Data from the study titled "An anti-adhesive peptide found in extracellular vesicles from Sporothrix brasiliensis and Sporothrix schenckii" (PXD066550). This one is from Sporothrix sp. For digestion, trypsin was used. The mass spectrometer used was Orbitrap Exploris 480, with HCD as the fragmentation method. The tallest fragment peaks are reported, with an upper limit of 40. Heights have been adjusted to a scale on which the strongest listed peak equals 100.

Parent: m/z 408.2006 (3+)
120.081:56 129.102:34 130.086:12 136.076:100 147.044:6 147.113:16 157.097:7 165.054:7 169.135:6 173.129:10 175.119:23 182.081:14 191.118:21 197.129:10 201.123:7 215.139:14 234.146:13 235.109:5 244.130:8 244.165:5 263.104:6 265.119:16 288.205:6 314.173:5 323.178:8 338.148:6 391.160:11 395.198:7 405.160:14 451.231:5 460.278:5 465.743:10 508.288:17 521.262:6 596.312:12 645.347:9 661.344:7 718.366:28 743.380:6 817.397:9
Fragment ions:
- Imm-Y, 136.076
- Imm-F, 120.081
- y1, 175.119
- y4, 508.288
- a2, 265.119
- y8++, 465.743
- y7, 817.397
- y5, 645.347
- y5++, 323.178
- y9-H2O++, 521.262
- internal SF, 235.109
- y5-H2O++, 314.173
Candidate: YELGDHSFVR
Estimated confidence: firm, 99%
Mods: none
Share of listed intensity explained: 47%
Bonds covered: 5 of 9
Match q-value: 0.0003
Order not fixed by the main ion series: Y1-E2, G4-D5, S7-V9